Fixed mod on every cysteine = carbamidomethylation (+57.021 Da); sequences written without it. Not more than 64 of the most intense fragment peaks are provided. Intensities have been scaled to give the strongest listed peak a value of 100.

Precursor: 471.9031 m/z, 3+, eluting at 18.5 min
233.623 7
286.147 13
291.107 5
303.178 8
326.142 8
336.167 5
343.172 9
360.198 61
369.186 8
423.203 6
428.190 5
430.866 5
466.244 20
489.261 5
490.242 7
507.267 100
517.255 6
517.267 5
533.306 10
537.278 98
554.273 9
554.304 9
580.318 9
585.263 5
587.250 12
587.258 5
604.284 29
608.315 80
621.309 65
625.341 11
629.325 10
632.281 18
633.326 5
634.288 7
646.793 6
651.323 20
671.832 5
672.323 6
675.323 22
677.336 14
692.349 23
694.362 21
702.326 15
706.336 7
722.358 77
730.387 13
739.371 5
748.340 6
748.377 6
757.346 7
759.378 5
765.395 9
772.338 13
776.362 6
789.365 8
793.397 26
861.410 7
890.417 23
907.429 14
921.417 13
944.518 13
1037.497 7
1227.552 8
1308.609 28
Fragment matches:
  303.178 y2 +QR
  360.198 y3 +G
  507.267 y4 +F
  621.309 y5 +N
  692.349 y6 +A
  671.832 y12++
  537.278 b5
  608.315 b6 +A
  722.358 b7 +N
  793.397 b8 +A
  907.429 b9 +N
  286.147 y2-NH3
  343.172 y3-NH3
  490.242 y4-NH3
  604.284 y5-NH3
  675.323 y6-NH3
  789.365 y7-NH3
  776.362 b8-NH3
  890.417 b9-NH3
  580.318 a6
  694.362 a7
  765.395 a8
  369.186 int. RPD
  466.244 int. PRPD
  651.323 int. PRPDAN
Ranked matches:
1) APRPDANANFGQR | 0.99
Mods: none; Elemental formula: C59H92N22O19; Calculated mass: 1412.6909 Da; Mass error: -2.4 ppm; Intensity explained: 69%; Bond coverage: 8 of 12; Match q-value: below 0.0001; Protein's organism: Caulobacter vibrioides; Order taken from the database: P2-D5, Q12-R13

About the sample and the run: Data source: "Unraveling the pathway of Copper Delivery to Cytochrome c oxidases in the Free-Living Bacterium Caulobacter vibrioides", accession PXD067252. The sample originates from Caulobacter vibrioides NA1000. Sample conditions: strain: NA1000; material: whole cells. Peptides were generated by digestion with trypsin. Mass spectrometer used: timsTOF Pro.